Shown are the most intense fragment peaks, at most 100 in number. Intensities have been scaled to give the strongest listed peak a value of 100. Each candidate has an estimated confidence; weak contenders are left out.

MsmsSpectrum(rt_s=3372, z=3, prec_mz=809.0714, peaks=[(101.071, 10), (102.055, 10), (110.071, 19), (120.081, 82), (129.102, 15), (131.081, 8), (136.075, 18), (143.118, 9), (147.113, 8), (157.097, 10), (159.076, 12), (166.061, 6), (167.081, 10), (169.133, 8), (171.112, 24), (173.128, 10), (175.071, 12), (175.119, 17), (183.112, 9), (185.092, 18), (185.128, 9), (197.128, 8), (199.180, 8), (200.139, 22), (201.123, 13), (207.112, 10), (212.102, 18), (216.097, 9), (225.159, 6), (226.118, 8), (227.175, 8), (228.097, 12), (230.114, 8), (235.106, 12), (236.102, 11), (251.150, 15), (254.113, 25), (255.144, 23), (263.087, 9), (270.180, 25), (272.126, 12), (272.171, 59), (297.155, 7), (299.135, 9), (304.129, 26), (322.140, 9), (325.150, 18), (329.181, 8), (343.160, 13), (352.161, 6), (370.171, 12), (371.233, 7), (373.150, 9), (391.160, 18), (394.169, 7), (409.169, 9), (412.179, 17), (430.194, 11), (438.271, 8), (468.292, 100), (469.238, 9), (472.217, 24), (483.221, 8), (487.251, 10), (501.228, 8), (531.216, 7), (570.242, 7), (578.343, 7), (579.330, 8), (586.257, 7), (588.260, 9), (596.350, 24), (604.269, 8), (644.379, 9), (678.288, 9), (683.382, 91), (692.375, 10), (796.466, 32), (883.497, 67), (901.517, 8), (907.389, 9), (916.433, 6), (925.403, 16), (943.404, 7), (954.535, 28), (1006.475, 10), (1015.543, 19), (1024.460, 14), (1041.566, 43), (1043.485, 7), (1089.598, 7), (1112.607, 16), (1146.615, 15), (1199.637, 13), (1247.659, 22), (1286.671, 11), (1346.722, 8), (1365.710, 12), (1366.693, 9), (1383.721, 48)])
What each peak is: 175.119 y1, 272.171 y2, 468.292 y4, 596.350 y5, 683.382 y6, 796.466 y7, 883.497 y8, 954.535 y9, 1041.566 y10, 1112.607 y11, 1199.637 y12, 1286.671 y13, 1383.721 y14, 175.071 b2, 322.140 b3, 409.169 b4, 255.144 y2-NH3, 579.330 y5-NH3, 1365.710 y14-H2O, 1366.693 y14-NH3, 304.129 b3-H2O, 391.160 b4-H2O, 925.403 b10-H2O, 131.081 internal-SA-CO, 143.118 internal-AV-CO, 157.097 internal-PS-CO, 159.076 internal-SA, 167.081 internal-PS-H2O, 169.133 internal-VP-CO, 171.112 internal-AV, 173.128 internal-SL-CO, 183.112 internal-SL-H2O, 185.092 internal-PS, 197.128 internal-VP, 201.123 internal-SL, 207.112 internal-SF-CO, 212.102 internal-AGT-H2O, 216.097 internal-SQ, 226.118 internal-QP, 230.114 internal-AGT, 235.106 internal-SF, 329.181 internal-LSQ, 343.160 internal-PSSA, 430.194 internal-PSSAS, 501.228 internal-PSSASA, 101.071 Imm-Q, 120.081 Imm-F
Interpretation: SSFSFSAGTAVPSSASASLSQPVPR, secure
Molecular formula: C105H165N29O37
Explained intensity: 63%
Backbone bonds with an ion: 16 of 24
Neutral mass: 2424.192 Da

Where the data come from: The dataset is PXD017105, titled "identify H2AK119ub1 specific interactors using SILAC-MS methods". Origin (species): Homo sapiens. Sample details: strain: HEK293T; material: nuclear extract pull-down; extract: mononucleosome pull-down, in-gel digest; bait: H2AK119ub1 mononucleosome and unmodified H2A mononucleosome mixed. Peptides were generated by digestion with trypsin. Note that the data were acquired on Q Exactive with HCD fragmentation.